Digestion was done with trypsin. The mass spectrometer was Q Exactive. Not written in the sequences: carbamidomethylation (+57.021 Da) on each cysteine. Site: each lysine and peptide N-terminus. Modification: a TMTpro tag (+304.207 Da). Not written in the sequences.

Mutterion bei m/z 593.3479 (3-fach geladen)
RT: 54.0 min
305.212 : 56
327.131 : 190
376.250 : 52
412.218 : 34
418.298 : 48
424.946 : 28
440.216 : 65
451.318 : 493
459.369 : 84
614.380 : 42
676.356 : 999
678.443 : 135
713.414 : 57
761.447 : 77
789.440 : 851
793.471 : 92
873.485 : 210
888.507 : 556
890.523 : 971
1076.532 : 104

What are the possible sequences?
AGDQLVPDNLK
Conf.: 99%

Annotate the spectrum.
305.212 -> whole tag; 327.131 -> internal-PDN; 376.250 -> b(1); 451.318 -> y(1); 676.356 -> b(4); 678.443 -> y(3); 761.447 -> a(5); 789.440 -> b(5); 793.471 -> y(4); 888.507 -> b(6); 890.523 -> y(5)